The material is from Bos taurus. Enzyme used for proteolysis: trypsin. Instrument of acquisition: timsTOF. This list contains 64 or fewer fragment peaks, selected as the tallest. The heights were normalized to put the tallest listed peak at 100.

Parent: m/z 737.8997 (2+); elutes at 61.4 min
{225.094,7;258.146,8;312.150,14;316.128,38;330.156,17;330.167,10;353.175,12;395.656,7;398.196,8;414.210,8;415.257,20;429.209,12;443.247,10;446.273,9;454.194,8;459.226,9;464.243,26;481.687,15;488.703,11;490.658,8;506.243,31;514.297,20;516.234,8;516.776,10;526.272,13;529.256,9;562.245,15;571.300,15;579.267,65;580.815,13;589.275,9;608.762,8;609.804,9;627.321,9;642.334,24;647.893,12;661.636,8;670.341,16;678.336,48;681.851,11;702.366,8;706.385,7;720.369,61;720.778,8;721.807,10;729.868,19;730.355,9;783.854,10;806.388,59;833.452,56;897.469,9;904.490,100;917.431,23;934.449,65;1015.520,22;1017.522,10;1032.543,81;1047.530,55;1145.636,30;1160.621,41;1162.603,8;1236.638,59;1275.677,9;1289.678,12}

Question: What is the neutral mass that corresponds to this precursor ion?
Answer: Evaluating 2 × (m/z − 1.00728) gives 1473.785 Da.

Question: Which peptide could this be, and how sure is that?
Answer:
  LSEIQALTLTEEK	confident, 99%

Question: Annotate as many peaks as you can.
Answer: y4 506.24; y6 720.37; y7 833.45; y8 904.49; y9 1032.54; y9^2+ 516.78; y10 1145.64; b3 330.17; b4 443.25; b5 571.30; b6 642.33; y2-H2O 258.15; y6-H2O 702.37; y9-NH3 1015.52; b3-H2O 312.15
Apparently also in the isolation window: WELLQQVDTSTR (2+, m/z 738.37): b2 316.13; b3 429.21; y4 464.24; y5 579.27; y6 678.34; y7 806.39; b7 897.47; y8 934.45; y9 1047.53; y10 1160.62